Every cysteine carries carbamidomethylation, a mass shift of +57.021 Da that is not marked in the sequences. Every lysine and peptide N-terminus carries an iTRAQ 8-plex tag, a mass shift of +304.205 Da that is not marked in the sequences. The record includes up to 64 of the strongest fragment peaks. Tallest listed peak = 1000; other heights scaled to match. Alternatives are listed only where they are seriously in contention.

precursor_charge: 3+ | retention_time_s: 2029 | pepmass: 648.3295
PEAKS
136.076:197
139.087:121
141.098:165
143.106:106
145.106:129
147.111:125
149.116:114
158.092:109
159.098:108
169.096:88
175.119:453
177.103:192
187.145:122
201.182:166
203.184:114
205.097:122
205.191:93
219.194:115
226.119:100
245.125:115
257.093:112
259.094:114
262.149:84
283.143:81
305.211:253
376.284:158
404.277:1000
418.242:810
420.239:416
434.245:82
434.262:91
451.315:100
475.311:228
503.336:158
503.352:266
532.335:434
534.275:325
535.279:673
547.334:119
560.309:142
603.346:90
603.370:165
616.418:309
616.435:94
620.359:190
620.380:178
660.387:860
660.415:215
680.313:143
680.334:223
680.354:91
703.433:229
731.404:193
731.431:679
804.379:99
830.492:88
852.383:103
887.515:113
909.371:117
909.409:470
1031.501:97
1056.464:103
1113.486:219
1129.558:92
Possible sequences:
- VAGAGAVGFGGDFDGVSR (confidence 99%)
Modified residues: only the fixed ones | Elemental formula: C78[13C]7H131N24[15N]O27 | Calculated monoisotopic mass: 1941.9851 Da | Precursor error: -9.5 ppm | Share of listed intensity explained: 51% | Bond coverage: 14 of 17 | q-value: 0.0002 | Measured neutral mass: 1941.967 Da
Labelled peaks: y1-NH3+ = 158.092, y1+ = 175.119, internal GF = 205.097, y2-NH3+ = 245.125, y2+ = 262.149, intact tag = 305.211, a1+ = 376.284, b1+ = 404.277, y4+ = 418.242, b2+ = 475.311, b3+ = 532.335, b4+ = 603.370, b5+ = 660.387, y6+ = 680.334, a6+ = 703.433, b6+ = 731.431, b7+ = 830.492, y8+ = 852.383, b8+ = 887.515, y9+ = 909.409, y10+ = 1056.464, y11+ = 1113.486

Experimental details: Organism: Felis catus. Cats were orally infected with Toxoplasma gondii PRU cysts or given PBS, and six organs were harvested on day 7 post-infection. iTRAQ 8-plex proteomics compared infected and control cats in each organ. Conditions of this sample: time: 7 days post-infection. The digestion used trypsin. The peptides were measured on TripleTOF 5600.